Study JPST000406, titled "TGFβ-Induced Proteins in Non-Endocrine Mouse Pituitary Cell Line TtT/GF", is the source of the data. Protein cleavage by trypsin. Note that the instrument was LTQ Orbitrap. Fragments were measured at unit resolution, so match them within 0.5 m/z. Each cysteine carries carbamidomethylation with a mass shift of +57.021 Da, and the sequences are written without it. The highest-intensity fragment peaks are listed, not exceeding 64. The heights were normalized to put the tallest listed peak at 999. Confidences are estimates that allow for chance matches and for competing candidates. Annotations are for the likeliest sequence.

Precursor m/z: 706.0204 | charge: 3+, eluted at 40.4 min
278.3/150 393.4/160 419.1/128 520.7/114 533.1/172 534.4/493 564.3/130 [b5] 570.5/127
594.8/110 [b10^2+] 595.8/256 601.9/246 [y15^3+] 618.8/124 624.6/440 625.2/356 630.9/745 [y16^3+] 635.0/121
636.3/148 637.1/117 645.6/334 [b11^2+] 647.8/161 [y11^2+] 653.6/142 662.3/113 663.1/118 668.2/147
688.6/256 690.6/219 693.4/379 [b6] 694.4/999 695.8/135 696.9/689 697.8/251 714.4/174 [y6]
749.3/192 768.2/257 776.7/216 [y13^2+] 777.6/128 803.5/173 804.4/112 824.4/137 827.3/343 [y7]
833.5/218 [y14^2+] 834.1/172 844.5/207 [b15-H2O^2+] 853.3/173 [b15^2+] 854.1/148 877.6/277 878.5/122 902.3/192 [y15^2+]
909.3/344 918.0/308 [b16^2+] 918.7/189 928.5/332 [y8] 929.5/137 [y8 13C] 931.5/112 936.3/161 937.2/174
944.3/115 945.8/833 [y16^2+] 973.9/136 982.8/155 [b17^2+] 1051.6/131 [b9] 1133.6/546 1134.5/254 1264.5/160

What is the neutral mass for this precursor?
2115.039 Da, the result of (m/z minus 1.00728) times 3.

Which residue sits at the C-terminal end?
K = lysine.

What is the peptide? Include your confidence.
LLSHLEETQHTISTDEEK(+6.02) (99%)

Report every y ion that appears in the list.
y6, y7, y8, y11, y13, y14, y15 and y16.

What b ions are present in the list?
b5, b6, b9, b10, b11, b15, b16 and b17.